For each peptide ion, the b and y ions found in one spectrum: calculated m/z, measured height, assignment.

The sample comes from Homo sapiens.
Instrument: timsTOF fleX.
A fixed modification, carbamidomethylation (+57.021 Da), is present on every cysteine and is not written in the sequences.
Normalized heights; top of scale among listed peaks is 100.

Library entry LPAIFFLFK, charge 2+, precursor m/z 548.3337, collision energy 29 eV
> picco 282.181: 84 = b3
> picco 407.265: 41 = y3
> picco 689.402: 67 = b6
> picco 701.402: 89 = y5
> picco 802.486: 100 = b7
> picco 814.486: 66 = y6
> picco 885.523: 92 = y7
> picco 982.576: 80 = y8

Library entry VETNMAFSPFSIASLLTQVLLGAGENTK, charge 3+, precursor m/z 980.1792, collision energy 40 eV
> picco 229.118: 25 = b2
> picco 248.160: 14 = y2
> picco 362.203: 43 = y3
> picco 444.209: 22 = b4
> picco 491.246: 38 = y4
> picco 548.267: 77 = y5
> picco 565.314: 19 = y11++
> picco 575.249: 25 = b5
> picco 615.838: 3 = y12++
> picco 619.305: 30 = y6
> picco 646.286: 47 = b6
> picco 672.380: 12 = y13++
> picco 676.326: 100 = y7
> picco 728.922: 15 = y14++
> picco 772.438: 12 = y15++
> picco 789.410: 58 = y8
> picco 793.355: 71 = b7
> picco 807.957: 13 = y16++
> picco 880.387: 35 = b8
> picco 902.494: 70 = y9
> picco 977.440: 10 = b9
> picco 1001.563: 26 = y10
> picco 1030.075: 13 = y20++
> picco 1073.591: 33 = y21++
> picco 1124.508: 6 = b10
> picco 1129.621: 17 = y11
> picco 1147.126: 15 = y22++
> picco 1182.644: 17 = y23++
> picco 1211.540: 11 = b11
> picco 1230.669: 12 = y12
> picco 1248.164: 14 = y24++
> picco 1324.624: 11 = b12
> picco 1343.753: 7 = y13
> picco 1395.661: 18 = b13
> picco 1482.693: 6 = b14
> picco 1543.869: 9 = y15

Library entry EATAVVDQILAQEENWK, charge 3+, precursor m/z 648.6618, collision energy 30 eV
> picco 447.235: 44 = y3
> picco 472.240: 47 = b5
> picco 509.254: 75 = y8++
> picco 571.309: 93 = b6
> picco 576.278: 50 = y4
> picco 686.336: 47 = b7
> picco 687.338: 55 = y11++
> picco 705.320: 84 = y5
> picco 736.873: 62 = y12++
> picco 786.407: 63 = y13++
> picco 814.394: 68 = b8
> picco 833.379: 100 = y6
> picco 904.416: 87 = y7
> picco 927.478: 52 = b9
> picco 1017.500: 44 = y8
> picco 1040.562: 39 = b10
> picco 1130.584: 9 = y9
> picco 1373.670: 80 = y11

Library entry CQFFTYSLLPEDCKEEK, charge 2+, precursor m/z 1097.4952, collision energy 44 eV
> picco 436.165: 47 = b3
> picco 684.281: 58 = b5
> picco 934.376: 50 = b7
> picco 1034.446: 60 = y8
> picco 1147.530: 100 = y9

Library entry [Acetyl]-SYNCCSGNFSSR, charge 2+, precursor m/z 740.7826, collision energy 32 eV
> picco 262.151: 45 = y2
> picco 349.183: 60 = y3
> picco 407.156: 35 = b3
> picco 496.251: 100 = y4
> picco 567.187: 27 = b4
> picco 610.294: 79 = y5
> picco 667.316: 41 = y6
> picco 727.217: 34 = b5
> picco 754.348: 48 = y7
> picco 871.271: 49 = b7
> picco 914.378: 97 = y8
> picco 1074.409: 59 = y9
> picco 1132.382: 62 = b9
> picco 1188.452: 52 = y10
> picco 1219.414: 19 = b10

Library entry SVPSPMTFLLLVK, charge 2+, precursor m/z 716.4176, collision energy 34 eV
> picco 585.433: 100 = y5
> picco 599.286: 47 = b6
> picco 732.502: 51 = y6
> picco 833.549: 48 = y7
> picco 1061.643: 31 = y9
> picco 1148.675: 48 = y10
> picco 1245.728: 41 = y11

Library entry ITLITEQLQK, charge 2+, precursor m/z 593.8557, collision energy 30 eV
> picco 328.223: 47 = b3
> picco 441.307: 34 = b4
> picco 542.355: 41 = b5
> picco 746.404: 95 = y6
> picco 859.488: 100 = y7
> picco 972.572: 29 = y8
> picco 1040.599: 18 = b9
> picco 1073.620: 21 = y9

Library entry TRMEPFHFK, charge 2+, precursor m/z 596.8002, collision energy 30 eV
> picco 294.181: 100 = y2
> picco 518.239: 18 = b4
> picco 675.361: 77 = y5
> picco 762.360: 77 = b6
> picco 804.404: 38 = y6
> picco 899.419: 31 = b7
> picco 935.444: 66 = y7
> picco 1046.488: 74 = b8

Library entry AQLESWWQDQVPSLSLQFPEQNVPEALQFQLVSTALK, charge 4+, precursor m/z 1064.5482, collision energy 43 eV
> picco 260.197: 10 = y2
> picco 313.187: 64 = b3
> picco 331.234: 54 = y3
> picco 432.282: 37 = y4
> picco 442.230: 54 = b4
> picco 519.314: 48 = y5
> picco 529.262: 55 = b5
> picco 618.382: 59 = y6
> picco 715.341: 63 = b6
> picco 731.466: 51 = y7
> picco 772.938: 73 = y14++
> picco 859.525: 36 = y8
> picco 901.420: 31 = b7
> picco 1006.593: 100 = y9
> picco 1029.479: 40 = b8
> picco 1056.570: 60 = y19++
> picco 1130.105: 86 = y20++
> picco 1134.652: 20 = y10
> picco 1144.506: 44 = b9
> picco 1194.134: 63 = y21++
> picco 1247.736: 29 = y11
> picco 1250.676: 53 = y22++
> picco 1272.564: 71 = b10
> picco 1294.192: 48 = y23++
> picco 1318.773: 31 = y12
> picco 1371.633: 48 = b11
> picco 1442.776: 31 = y26++
> picco 1544.868: 42 = y14

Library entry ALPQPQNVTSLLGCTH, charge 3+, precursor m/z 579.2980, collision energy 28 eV
> picco 417.155: 99 = y3
> picco 474.177: 85 = y4
> picco 587.261: 82 = y5
> picco 635.351: 45 = b6
> picco 700.345: 70 = y6
> picco 749.394: 75 = b7
> picco 776.383: 100 = y14++
> picco 787.377: 54 = y7
> picco 848.462: 81 = b8
> picco 888.424: 72 = y8
> picco 949.510: 45 = b9
> picco 1149.626: 27 = b11

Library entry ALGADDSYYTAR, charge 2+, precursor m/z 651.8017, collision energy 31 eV
> picco 242.150: 79 = b3
> picco 313.187: 61 = b4
> picco 347.204: 56 = y3
> picco 428.214: 68 = b5
> picco 510.267: 100 = y4
> picco 673.330: 40 = y5
> picco 760.362: 47 = y6
> picco 875.389: 52 = y7
> picco 990.416: 51 = y8
> picco 1061.453: 21 = y9
> picco 1118.475: 40 = y10
> picco 1231.559: 27 = y11

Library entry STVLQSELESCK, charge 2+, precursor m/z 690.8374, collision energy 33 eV
> picco 288.155: 89 = b3
> picco 394.175: 81 = y3
> picco 636.302: 100 = y5
> picco 765.345: 87 = y6
> picco 852.377: 96 = y7
> picco 980.435: 67 = y8
> picco 1093.519: 56 = y9
> picco 1192.588: 47 = y10